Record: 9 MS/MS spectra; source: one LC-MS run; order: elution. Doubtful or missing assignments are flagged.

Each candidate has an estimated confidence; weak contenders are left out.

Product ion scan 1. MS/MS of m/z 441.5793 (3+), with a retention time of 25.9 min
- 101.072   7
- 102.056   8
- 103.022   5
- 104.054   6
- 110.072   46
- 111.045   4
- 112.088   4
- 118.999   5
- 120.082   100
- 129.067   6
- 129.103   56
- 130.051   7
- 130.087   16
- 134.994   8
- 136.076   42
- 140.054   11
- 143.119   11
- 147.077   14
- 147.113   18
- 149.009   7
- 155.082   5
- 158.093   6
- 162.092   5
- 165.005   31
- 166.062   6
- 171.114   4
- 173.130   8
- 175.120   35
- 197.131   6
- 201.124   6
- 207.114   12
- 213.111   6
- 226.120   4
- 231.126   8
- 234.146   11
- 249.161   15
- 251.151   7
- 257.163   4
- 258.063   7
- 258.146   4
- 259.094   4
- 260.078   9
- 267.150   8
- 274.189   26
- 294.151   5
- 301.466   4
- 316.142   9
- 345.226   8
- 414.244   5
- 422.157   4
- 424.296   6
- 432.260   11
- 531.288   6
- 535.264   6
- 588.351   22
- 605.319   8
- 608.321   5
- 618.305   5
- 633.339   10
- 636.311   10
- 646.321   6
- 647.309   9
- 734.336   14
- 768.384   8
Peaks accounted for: 175.120 (y1), 274.189 (y2), 345.226 (y3), 432.260 (y4), 588.351 (y6), 535.264 (b4), 636.311 (b5), 158.093 (y1-NH3), 257.163 (y2-NH3), 414.244 (y4-H2O), 618.305 (b5-H2O), 608.321 (a5), 258.146 (TVG internal), 112.088 (imm. R-NH3), 136.076 (imm. Y)
Likeliest peptide: RYTNTVGVSAVR (prob. 98%)
Theoretical neutral mass: 1321.7102 Da; Matched intensity: 25%; Residues the ladder does not order: R1-N4, G7-V8

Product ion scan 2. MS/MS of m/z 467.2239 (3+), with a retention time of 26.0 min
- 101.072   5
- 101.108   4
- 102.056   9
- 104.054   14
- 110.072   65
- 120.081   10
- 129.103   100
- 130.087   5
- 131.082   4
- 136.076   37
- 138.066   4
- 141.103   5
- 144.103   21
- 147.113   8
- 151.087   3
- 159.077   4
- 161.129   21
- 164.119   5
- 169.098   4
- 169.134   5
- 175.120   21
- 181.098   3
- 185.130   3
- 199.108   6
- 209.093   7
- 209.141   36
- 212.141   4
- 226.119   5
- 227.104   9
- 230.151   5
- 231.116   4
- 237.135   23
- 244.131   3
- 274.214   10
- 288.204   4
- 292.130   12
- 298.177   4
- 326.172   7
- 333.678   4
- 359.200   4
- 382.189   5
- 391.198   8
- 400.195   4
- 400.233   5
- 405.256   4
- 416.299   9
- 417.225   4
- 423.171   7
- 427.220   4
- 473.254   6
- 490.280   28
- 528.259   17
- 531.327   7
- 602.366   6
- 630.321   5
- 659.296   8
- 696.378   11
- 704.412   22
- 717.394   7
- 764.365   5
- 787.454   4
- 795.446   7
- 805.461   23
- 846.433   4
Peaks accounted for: no assignments
Likeliest peptide: unassigned

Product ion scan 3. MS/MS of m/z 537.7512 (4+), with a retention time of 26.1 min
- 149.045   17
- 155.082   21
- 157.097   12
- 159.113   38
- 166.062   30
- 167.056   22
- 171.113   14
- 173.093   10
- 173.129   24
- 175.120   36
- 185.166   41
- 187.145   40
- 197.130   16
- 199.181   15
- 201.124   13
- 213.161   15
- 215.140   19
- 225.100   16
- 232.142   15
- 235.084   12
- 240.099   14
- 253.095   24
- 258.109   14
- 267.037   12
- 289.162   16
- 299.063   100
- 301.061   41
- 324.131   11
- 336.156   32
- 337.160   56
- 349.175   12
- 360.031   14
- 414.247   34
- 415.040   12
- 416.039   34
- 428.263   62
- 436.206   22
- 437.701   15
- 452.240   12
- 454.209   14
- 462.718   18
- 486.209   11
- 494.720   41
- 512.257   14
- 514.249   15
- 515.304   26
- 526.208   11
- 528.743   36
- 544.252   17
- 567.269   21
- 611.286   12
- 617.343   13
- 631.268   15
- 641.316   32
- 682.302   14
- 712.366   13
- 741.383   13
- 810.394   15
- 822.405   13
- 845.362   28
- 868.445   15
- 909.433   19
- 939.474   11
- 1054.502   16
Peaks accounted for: no assignments
Likeliest peptide: no confident match

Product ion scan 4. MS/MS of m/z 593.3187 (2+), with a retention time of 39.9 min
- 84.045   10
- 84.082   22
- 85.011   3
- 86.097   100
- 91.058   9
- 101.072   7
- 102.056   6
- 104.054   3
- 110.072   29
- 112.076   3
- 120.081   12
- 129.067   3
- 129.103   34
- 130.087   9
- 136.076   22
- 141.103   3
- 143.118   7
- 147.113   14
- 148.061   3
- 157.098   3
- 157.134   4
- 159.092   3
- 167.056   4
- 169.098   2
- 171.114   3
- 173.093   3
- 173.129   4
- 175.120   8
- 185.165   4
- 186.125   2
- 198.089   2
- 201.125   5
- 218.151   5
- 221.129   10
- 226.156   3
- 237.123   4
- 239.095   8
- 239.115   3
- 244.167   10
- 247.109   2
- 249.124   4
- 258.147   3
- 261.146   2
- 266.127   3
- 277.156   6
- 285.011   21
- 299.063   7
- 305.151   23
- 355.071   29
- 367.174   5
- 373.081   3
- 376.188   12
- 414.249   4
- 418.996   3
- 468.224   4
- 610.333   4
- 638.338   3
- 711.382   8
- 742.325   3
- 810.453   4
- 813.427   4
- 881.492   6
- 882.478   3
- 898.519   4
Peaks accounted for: no assignments
Likeliest peptide: no peptide assigned

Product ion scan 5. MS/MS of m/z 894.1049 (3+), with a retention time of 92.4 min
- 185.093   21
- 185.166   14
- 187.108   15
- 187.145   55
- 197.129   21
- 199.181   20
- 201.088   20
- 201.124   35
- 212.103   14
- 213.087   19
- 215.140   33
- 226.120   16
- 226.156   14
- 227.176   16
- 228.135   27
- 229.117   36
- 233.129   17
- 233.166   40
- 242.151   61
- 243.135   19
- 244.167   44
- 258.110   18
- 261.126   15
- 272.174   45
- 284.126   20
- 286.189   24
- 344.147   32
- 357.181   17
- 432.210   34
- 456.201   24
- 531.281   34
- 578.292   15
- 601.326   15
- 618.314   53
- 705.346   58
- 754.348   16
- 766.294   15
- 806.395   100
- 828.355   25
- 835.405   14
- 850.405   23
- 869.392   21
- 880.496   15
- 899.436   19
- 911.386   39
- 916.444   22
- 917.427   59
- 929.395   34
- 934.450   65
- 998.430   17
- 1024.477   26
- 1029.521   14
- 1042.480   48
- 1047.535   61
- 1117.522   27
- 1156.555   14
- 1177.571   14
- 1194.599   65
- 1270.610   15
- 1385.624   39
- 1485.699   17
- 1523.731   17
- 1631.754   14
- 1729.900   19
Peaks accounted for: no assignments
Likeliest peptide: unassigned

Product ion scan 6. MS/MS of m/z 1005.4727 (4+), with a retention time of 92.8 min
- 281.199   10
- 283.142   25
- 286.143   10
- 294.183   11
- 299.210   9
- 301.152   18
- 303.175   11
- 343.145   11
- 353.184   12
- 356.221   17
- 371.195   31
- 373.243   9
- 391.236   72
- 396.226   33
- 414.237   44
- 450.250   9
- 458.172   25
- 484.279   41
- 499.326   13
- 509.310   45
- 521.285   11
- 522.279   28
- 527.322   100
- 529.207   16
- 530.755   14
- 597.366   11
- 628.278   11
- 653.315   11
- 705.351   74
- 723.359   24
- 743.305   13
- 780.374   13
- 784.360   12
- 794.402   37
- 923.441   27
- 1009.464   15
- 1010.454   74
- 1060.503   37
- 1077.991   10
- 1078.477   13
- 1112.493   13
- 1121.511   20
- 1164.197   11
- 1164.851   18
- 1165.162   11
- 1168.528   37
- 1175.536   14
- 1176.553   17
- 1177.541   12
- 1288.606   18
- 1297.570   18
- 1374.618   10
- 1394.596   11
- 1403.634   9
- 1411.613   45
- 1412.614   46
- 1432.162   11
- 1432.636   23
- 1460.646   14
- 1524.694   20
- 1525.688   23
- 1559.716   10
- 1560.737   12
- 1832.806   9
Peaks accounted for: no assignments
Likeliest peptide: no confident match
Seems to contain ions of: IIEQINEGTPEMMMPFK [z=2] - 294.183 (y2), 391.236 (y3), 484.279 (b4), 653.315 (y5), 784.360 (y6), 1010.454 (y8), 1168.528 (y10), 1297.570 (y11), 1411.613 (y12), 1524.694 (y13)

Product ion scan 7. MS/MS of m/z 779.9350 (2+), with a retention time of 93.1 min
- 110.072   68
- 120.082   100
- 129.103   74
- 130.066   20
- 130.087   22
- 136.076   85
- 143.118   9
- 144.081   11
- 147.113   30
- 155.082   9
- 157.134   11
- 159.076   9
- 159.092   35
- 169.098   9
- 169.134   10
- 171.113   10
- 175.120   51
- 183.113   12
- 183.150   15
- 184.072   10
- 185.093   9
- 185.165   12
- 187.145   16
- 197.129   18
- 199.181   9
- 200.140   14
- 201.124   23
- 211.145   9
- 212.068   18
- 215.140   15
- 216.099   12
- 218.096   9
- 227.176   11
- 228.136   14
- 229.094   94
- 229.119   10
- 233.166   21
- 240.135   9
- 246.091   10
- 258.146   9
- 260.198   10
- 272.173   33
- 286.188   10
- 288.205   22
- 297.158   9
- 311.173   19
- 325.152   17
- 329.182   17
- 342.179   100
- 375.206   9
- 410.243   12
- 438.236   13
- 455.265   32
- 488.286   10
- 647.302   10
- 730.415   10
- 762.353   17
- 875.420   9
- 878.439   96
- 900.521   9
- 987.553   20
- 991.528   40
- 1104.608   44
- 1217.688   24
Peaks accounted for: 175.120 (y1), 878.439 (y8), 991.528 (y9), 1104.608 (y10), 1217.688 (y11), 229.094 (b2), 342.179 (b3), 455.265 (b4), 212.068 (b2-NH3), 325.152 (b3-NH3), 438.236 (b4-NH3), 155.082 (PG internal), 183.150 (IP-CO internal), 199.181 (LL-CO internal), 200.140 (NL-CO internal), 211.145 (IP internal), 227.176 (LL internal), 228.136 (NL internal), 120.082 (imm. F)
Likeliest peptide: NNLLIIPGSVFSER (prob. 90%)
Theoretical neutral mass: 1557.8515 Da; Matched intensity: 46%; Residues the ladder does not order: P7-E13
Likely also present: LTNMLSGILENNLK [z=2] - 147.113 (y1), 215.140 (b2), 260.198 (y2), 329.182 (b3), 488.286 (y4), 730.415 (y6), 900.521 (y8), 987.553 (y9)

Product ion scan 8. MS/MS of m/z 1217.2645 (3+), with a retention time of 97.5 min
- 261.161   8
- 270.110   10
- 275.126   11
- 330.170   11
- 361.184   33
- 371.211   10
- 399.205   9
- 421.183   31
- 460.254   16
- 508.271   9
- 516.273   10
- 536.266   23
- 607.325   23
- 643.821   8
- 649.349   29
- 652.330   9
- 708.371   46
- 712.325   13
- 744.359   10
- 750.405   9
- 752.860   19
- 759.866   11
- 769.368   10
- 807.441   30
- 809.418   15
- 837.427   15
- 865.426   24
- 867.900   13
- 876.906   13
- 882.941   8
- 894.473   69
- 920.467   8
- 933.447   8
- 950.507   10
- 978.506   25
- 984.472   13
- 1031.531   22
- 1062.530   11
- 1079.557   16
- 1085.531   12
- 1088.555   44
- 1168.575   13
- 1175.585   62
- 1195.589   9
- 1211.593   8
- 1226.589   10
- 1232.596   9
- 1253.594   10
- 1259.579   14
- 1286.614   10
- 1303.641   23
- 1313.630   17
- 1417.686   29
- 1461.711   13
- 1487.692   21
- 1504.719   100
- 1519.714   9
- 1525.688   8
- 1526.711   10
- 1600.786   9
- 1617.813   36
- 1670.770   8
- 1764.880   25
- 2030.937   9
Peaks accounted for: no assignments
Likeliest peptide: no reliable match
Seems to contain ions of: TDLPGPFHITM[Oxidation]SPDGSTLFISNQSGHSVTFVDAR [z=3] - 361.184 (y3), 460.254 (y4), 708.371 (y6), 807.441 (y7), 865.426 (b8), 894.473 (y8), 978.506 (b9), 1031.531 (y9), 1079.557 (b10), 1088.555 (y10), 1175.585 (y11), 1226.589 (b11), 1303.641 (y12), 1417.686 (y13), 1504.719 (y14)

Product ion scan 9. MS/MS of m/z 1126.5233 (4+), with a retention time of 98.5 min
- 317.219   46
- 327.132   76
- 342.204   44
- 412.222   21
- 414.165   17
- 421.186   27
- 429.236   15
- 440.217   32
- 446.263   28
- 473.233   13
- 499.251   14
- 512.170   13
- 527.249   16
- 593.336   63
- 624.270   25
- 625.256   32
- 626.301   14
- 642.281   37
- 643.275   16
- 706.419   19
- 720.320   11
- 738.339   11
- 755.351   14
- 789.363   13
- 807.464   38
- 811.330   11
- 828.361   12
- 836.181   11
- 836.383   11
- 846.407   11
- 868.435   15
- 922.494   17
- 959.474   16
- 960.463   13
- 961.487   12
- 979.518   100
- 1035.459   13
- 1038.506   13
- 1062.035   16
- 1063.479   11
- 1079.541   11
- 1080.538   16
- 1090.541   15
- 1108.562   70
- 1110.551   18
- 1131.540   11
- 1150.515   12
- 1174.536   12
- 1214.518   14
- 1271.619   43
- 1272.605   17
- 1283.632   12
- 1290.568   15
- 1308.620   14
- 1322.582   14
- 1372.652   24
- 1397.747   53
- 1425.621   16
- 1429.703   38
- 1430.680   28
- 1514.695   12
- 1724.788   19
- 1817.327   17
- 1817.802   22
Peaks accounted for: 317.219 (y3), 446.263 (y4), 593.336 (y5), 706.419 (y6), 807.464 (y7), 922.494 (y8), 979.518 (y9), 1108.562 (y10), 1271.619 (y11), 1372.652 (y12), 1429.703 (y13), 1150.515 (y31+++), 342.204 (b3), 429.236 (b4), 755.351 (b7), 868.435 (b8), 960.463 (b16++), 961.487 (y9-H2O), 1090.541 (y10-H2O), 836.383 (y15-H2O++), 738.339 (b7-NH3), 1174.536 (b20-NH3++), 327.132 (PDN internal), 414.165 (SPDN internal), 440.217 (PDNI internal), 789.363 (PDNIWY internal)
Likeliest peptide: LIDSPDNIWYTDDKDKETSQYGTGAPYGTYEGDTIFEVAK (prob. 90%)
Theoretical neutral mass: 4502.0602 Da; Matched intensity: 55%; Residues the ladder does not order: L1-D3, P5-N7, Y10-K16, E17-Y27, V38-K40

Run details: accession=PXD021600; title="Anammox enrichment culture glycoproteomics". The study covers Candidatus Kuenenia stuttgartensis and Candidatus Brocadia sapporoensis. Sample details: material: enrichment culture biomass. The digestion used trypsin. The instrument was Q Exactive, and the fragmentation method was HCD.